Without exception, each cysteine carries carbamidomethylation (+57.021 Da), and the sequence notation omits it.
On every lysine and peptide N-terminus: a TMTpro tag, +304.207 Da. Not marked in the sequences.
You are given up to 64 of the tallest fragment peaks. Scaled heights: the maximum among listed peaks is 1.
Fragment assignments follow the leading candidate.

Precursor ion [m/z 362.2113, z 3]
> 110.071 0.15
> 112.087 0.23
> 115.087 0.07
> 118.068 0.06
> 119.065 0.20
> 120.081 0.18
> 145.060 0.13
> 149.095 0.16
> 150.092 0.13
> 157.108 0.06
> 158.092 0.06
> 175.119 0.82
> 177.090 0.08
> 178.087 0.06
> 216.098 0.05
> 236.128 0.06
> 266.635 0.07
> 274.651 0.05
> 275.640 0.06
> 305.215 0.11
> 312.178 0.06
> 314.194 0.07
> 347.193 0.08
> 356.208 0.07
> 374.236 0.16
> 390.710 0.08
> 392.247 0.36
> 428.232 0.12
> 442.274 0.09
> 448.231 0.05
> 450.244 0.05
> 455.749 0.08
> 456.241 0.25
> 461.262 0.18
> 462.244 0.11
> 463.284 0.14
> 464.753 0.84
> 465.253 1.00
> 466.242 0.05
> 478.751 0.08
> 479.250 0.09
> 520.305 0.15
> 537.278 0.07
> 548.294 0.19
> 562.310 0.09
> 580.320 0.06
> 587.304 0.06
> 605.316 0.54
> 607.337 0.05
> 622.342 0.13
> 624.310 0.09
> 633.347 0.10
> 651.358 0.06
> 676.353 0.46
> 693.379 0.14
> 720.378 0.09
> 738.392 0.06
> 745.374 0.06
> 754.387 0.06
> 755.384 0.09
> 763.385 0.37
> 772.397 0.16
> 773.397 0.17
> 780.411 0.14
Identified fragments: 175.119 = y1+, 605.316 = y5-NH3+, 676.353 = y6-NH3+, 392.247 = b1+, 112.087 = immonium R-NH3, 548.294 = y4-NH3+, 461.262 = y3-NH3+, 120.081 = immonium F, 520.305 = b3+, 693.379 = y6+, 463.284 = b2+, 622.342 = y5+, 305.215 = whole tag, 347.193 = y6++, 314.194 = y2-NH3+, 356.208 = parent-H2O+++, 158.092 = y1-NH3+, 157.108 = y1-H2O+, 607.337 = b4+, 216.098 = int(AGS), 274.651 = y4-NH3++, 448.231 = int(GSFR)
First choice: SAGSFRR (prob. 99%)
Matched intensity: 41%
Cleavages seen: 5 of 6
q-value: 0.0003
Protein: Rap guanine nucleotide exchange factor 2 (Rapgef2, A0A0A6YWG7)
Position in protein: 86-92
Neutral mass: 1083.612 Da
Residues whose order the peaks leave open: F5-R6

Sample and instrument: Species listed for the study: Acyrthosiphon pisum and Mus musculus. Sample details: material: tissue membrane protein fraction (pooled TMT mix of six tissues); tmt channels: kidney, heart, brain, liver, brown adipose tissue, white adipose tissue (2 replicates each), tissue mixture; extract: SDC-ACE enriched de-palmitoylated peptides; method: TMTpro labelling, high pH RP fractionation, Orbitrap Exploris 480, HCD; fraction: high pH fraction 05. Proteins were digested with trypsin. Fragmentation method: HCD.